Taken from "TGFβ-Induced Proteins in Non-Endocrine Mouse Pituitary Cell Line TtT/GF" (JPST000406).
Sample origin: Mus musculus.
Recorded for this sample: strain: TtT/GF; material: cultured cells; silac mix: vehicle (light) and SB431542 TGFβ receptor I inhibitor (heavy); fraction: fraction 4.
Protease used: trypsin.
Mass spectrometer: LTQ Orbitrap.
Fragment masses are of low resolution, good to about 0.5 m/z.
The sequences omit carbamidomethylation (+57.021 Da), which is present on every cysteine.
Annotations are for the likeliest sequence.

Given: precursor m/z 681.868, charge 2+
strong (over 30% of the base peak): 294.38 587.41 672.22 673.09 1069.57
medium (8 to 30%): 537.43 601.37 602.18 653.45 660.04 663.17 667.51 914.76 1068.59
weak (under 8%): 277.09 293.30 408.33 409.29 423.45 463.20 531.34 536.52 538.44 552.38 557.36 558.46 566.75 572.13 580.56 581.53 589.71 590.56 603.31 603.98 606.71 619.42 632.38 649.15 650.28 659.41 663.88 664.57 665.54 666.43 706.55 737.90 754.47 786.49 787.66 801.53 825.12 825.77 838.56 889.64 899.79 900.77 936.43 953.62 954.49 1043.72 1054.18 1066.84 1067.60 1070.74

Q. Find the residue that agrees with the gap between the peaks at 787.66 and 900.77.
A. Measured gap 113.11 versus residue mass 113.08: a match to leucine or isoleucine (L/I).

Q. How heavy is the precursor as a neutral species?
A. 1361.721 Da, the result of (m/z minus 1.00728) times 2.

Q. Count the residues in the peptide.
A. 11 residues long.

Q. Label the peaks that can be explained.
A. y2 at 294.38, b4 at 463.20, y5 at 653.45, y6 at 787.66, y7 at 900.77, b9 at 1069.57, b9 isotope at 1070.74

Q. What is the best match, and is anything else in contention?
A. AYEVLK(+6.02)DEDLR(+6.02) - near certain, 99%

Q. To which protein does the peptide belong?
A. DnaJ homolog subfamily C member 10 (Dnajc10, Q9DC23), residues 83 to 93.

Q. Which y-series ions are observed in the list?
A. y2, y5, y6 and y7.

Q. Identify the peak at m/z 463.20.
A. Ion b4 is the peak at m/z 463.20: the first 4 residues (AYEV), charge 1+.